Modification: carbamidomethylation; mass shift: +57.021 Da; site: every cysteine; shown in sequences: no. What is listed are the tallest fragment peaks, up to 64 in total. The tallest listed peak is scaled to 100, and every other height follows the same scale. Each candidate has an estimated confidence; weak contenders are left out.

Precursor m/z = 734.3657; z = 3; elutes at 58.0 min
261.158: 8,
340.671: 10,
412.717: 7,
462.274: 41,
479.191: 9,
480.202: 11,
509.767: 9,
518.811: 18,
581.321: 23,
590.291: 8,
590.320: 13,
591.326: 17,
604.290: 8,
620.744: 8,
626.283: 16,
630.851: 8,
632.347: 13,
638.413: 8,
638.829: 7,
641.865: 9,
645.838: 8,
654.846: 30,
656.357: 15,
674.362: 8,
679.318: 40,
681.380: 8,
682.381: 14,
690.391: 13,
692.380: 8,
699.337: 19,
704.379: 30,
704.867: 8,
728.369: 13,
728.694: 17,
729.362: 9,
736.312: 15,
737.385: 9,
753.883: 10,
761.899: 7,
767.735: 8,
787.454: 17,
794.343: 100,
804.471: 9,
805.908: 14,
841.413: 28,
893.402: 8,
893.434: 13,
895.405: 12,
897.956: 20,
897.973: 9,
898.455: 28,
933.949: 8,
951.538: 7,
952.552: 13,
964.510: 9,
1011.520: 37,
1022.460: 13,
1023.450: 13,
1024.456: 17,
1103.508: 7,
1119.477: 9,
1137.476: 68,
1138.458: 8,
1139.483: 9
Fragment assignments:
y6+	679.318
y7+ +D	794.343
y8+ +V	893.402
y9+ +E	1022.460
y10+ +D	1137.476
b7+	804.471
b8+ +F	951.538
b10++ +ID	590.320
b11++ +E	654.846
b12++ +V	704.379
b13++ +D	761.899
y10-H2O+	1119.477
b6-NH3+	674.362
b7-NH3+	787.454
b10-H2O++	581.321
b11-H2O++	645.838
parent-H2O+++	728.369
parent-NH3+++	728.694
int(IF)	261.158
Suggested sequence: QHKPSIIFIDEVDSLCGSR
Confidence in the match: very likely
Modified residues: only the fixed ones; Theoretical neutral mass: 2200.0947 Da; Error: -8.8 ppm; Intensity explained: 42%; Backbone bonds with an ion: 7 of 18; From protein: Vacuolar protein sorting-associated protein 4A (VPS4A, Q9UN37); Species: Homo sapiens; Order not fixed by the main ion series: Q1-I7, S14-R19

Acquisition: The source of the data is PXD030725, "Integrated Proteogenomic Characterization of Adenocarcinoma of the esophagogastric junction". The sample comes from Homo sapiens. Sample details: material: esophagogastric junction tissue. The proteins underwent trypsin digestion. Instrument | autoflex.